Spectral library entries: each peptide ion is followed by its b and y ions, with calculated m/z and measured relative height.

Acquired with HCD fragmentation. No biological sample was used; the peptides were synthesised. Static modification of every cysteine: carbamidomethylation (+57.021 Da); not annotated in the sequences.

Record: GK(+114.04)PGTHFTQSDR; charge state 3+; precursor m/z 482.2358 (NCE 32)
175.119/11% "y1"
300.167/10% "b2"
346.677/1% "b6^2"
377.178/3% "y3"
445.709/15% "y7^2"
496.233/6% "y8^2"
505.237/5% "y4"
524.744/10% "y9^2"
573.270/100% "y10^2"
606.284/21% "y5"
692.347/1% "b6"
753.353/28% "y6"
890.411/7% "y7"
991.459/2% "y8"
1048.481/4% "y9"

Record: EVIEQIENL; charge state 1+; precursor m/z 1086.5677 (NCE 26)
229.118/13% "b2"
246.145/5% "y2"
342.202/20% "b3"
375.187/5% "y3"
471.245/26% "b4"
488.271/21% "y4"
599.304/100% "b5"
616.330/15% "y5"
712.388/86% "b6"
745.373/10% "y6"
841.430/40% "b7"
858.457/5% "y7"
955.473/14% "b8"

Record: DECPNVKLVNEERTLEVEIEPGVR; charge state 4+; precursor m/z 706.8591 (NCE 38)
175.119/49% "y1"
214.634/12% "y4^2"
245.077/25% "b2"
274.187/2% "y2"
331.209/11% "y3"
405.107/12% "b3"
428.262/100% "y4"
557.304/17% "y5"
670.388/18% "y6"
699.391/8% "y12^2"
715.272/3% "b6"
763.912/9% "y13^2"
799.431/10% "y7"
828.434/6% "y14^2"
885.455/15% "y15^2"
898.499/7% "y8"
934.989/20% "y16^2"
963.965/8% "b16^2"
991.531/22% "y17^2"
1027.542/4% "y9"
1055.579/16% "y18^2"
1078.020/5% "b18^2"
1105.113/6% "y19^2"

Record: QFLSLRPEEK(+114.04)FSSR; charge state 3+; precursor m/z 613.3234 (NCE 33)
175.119/5% "y1"
262.151/1% "y2"
276.134/5% "b2"
349.183/6% "y3"
369.698/1% "y5^2"
389.218/2% "b3"
496.251/10% "y4"
547.267/6% "y8^2"
625.318/16% "y9^2"
681.860/24% "y10^2"
725.376/100% "y11^2"
738.389/6% "y5"
781.918/97% "y12^2"
832.426/2% "b13^2"
855.452/16% "y13^2"
867.432/5% "y6"
1093.527/12% "y8"
1100.573/3% "b9"

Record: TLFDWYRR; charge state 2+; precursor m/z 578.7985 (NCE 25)
175.119/19% "y1"
215.139/23% "b2"
340.685/100% "y4^2"
362.207/3% "b3"
398.198/4% "y5^2"
471.733/19% "y6^2"
477.234/15% "b4"
680.363/20% "y4"
942.458/4% "y6"
982.478/20% "b7"

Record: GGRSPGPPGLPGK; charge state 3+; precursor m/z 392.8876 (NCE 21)
147.113/1% "y1"
204.134/1% "y2"
228.122/2% "b5^2"
256.632/10% "b6^2"
284.676/3% "y6^2"
301.187/23% "y3"
305.159/89% "b7^2"
333.203/30% "y7^2"
353.685/7% "b8^2"
358.183/2% "b4"
382.196/3% "b9^2"
414.271/2% "y4"
438.738/3% "b10^2"
455.236/3% "b5"
471.293/9% "y5"
512.258/89% "b6"
568.345/100% "y6"
609.310/3% "b7"
665.398/3% "y7"
722.420/1% "y8"

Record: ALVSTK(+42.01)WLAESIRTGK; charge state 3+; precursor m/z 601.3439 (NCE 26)
147.113/2% "y1"
185.128/27% "b2"
284.197/5% "b3"
305.182/1% "y3"
371.229/1% "b4"
431.243/2% "y8^2"
461.283/2% "y4"
487.785/1% "y9^2"
571.316/2% "b10^2"
580.825/6% "y10^2"
661.399/4% "y6"
665.878/10% "y11^2"
716.401/17% "y12^2"
759.917/92% "y13^2"
790.442/5% "y7"
809.452/100% "y14^2"
828.461/2% "b7"
861.479/8% "y8"
865.994/3% "y15^2"
974.563/6% "y9"
1160.642/5% "y10"

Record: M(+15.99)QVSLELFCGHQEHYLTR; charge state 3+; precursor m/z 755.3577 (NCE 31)
175.119/14% "y1"
276.101/56% "b2"
276.167/10% "y2"
375.170/45% "b3"
389.251/13% "y3"
462.202/2% "b4"
542.270/11% "y8^2"
552.314/13% "y4"
570.781/7% "y9^2"
650.796/26% "y10^2"
689.373/26% "y5"
724.330/38% "y11^2"
780.872/40% "y12^2"
818.416/20% "y6"
845.394/37% "y13^2"
901.936/17% "y14^2"
945.452/100% "y15^2"
946.474/55% "y7"
994.986/57% "y16^2"
1059.015/2% "y17^2"
1083.533/10% "y8"
1140.554/23% "y9"
1300.585/22% "y10"
1447.654/14% "y11"
1560.738/2% "y12"

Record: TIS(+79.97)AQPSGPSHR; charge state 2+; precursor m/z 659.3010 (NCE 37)
175.119/8% "y1"
215.139/6% "b2"
312.178/2% "y2"
369.188/5% "y7^2"
382.137/3% "b3"
496.263/4% "y4"
553.284/7% "y5"
640.316/7% "y6"
737.369/100% "y7"
865.427/12% "y8"
936.465/6% "y9"
1103.463/1% "y10"

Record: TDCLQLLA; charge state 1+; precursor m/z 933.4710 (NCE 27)
377.113/48% "b3"
444.282/9% "y4"
490.197/37% "b4"
618.255/60% "b5"
731.339/100% "b6"
844.423/33% "b7"

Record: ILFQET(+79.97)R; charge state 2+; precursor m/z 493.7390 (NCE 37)
175.119/79% "y1"
227.175/100% "b2"
356.133/8% "y2"
374.244/3% "b3"
380.655/3% "y5^2"
485.176/8% "y3"
613.234/9% "y4"
760.303/84% "y5"
873.387/24% "y6"

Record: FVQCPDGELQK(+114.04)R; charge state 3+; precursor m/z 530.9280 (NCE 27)
175.119/13% "y1"
247.144/45% "b2"
273.161/2% "y3^2"
329.703/18% "y4^2"
375.203/19% "b3"
394.225/3% "y5^2"
417.257/34% "y2"
422.735/8% "y6^2"
480.249/3% "y7^2"
528.775/100% "y8^2"
535.233/15% "b4"
545.315/73% "y3"
608.791/73% "y9^2"
658.399/48% "y4"
672.820/42% "y10^2"
722.354/12% "y11^2"
747.313/3% "b6"
787.442/8% "y5"
804.334/8% "b7"
844.464/26% "y6"
933.377/17% "b8"
959.490/11% "y7"
1046.461/2% "b9"
1056.543/59% "y8"
1216.574/4% "y9"

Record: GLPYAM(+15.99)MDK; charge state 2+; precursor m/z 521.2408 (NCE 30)
147.113/4% "y1"
171.113/6% "b2"
262.140/2% "y2"
436.188/100% "y7^2"
540.216/6% "y4"
611.253/33% "y5"
774.316/27% "y6"
871.369/24% "y7"